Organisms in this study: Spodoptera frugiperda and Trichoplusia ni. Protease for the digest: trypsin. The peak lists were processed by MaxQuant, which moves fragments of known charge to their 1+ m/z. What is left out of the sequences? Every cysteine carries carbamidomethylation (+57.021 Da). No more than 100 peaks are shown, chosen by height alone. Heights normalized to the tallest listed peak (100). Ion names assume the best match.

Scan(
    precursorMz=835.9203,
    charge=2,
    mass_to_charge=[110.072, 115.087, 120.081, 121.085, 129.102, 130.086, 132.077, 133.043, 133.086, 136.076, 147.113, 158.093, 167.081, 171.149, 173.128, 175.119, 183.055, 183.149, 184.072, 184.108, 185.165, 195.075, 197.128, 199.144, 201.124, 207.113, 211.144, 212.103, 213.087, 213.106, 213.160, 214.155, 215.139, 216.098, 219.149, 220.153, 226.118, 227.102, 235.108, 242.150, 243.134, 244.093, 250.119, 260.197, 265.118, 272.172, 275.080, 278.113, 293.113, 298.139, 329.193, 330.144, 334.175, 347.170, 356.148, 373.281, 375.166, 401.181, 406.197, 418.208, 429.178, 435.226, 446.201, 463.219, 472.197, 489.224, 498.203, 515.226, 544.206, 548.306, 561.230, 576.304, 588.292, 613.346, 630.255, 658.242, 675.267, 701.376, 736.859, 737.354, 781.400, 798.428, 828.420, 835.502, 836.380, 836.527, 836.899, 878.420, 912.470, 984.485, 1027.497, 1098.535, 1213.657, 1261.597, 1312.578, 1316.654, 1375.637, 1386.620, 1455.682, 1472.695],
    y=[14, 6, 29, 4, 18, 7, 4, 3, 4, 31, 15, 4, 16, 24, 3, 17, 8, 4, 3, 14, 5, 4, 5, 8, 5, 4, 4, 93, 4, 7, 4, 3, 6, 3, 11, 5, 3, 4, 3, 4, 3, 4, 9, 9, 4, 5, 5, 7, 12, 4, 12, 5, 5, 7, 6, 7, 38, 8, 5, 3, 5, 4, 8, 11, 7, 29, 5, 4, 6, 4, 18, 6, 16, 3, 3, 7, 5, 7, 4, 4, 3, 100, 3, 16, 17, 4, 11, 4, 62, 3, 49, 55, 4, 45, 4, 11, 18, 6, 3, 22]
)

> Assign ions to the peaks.
y1 +R: 175.119
y2 +P: 272.172
y3 +G: 329.193
y4 +C: 489.224
y5 +V: 588.292
y6 +L: 701.376
y7 +P: 798.428
y8 +N: 912.470
y9 +D: 1027.497
y10 +A: 1098.535
y11 +Y: 1261.597
y12 +N: 1375.637
y13 +P: 1472.695
b2 +VV: 199.144
y1-NH3: 158.093
y4-NH3: 472.197
y7-NH3: 781.400
a2: 171.149
internal PL-CO: 183.149
internal PN-CO: 184.108
internal LV-CO: 185.165
internal VP: 197.128
internal YA-CO: 207.113
internal PL: 211.144
internal PN: 212.103
internal LV: 213.160
internal YA: 235.108
internal NY-CO: 250.119
internal NY: 278.113
internal PNY: 375.166
internal PNYA: 446.201
internal PNYAD: 561.230
imm C(cam): 133.043
imm Y: 136.076
internal PN isotope: 213.106

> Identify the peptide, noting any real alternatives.
#1 VVPNYADNPLVCGPR (very high, 99%)

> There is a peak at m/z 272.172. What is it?
You are looking at y2 at m/z 272.172, which corresponds to the last 2 residues (PR), charge 1+.